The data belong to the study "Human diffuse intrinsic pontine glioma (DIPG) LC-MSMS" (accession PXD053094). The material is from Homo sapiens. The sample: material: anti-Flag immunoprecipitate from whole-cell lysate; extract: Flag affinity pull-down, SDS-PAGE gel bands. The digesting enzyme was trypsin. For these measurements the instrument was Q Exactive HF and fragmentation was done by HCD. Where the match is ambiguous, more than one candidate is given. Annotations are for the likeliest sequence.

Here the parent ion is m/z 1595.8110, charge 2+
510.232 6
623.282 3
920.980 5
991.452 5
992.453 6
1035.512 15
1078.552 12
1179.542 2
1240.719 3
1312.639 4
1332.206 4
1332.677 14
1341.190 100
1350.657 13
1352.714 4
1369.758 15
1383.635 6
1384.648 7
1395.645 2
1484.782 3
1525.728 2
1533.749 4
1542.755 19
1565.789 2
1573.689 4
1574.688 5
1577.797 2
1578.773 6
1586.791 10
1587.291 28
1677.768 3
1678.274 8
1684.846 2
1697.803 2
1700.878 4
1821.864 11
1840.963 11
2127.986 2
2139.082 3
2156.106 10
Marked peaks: 510.232 [b5]; 920.980 [y15^2]; 1035.512 [b10]; 1078.552 [y18^2]; 1240.719 [y10]; 1332.206 [y23-18^2]; 1332.677 [y23-17^2]; 1341.190 [y23^2]; 1350.657 [b13]; 1352.714 [y11-17]; 1369.758 [y11]; 1484.782 [y12]; 1577.797 [b15]; 1586.791 [precursor-18^2]; 1587.291 [precursor-17^2]; 1821.864 [b17]; 1840.963 [y15]; 2139.082 [y18-17]; 2156.106 [y18]
Match: HAVSDPSILDSLDLNEDEREVLINNINR - 90%
Formula: C134H220N40O50
Calculated mass: 3189.5902 Da
Intensity explained: 73%
Order not shown by the fragments: H1-D5, P6-D10, S11-D13, L14-N15, R19-R28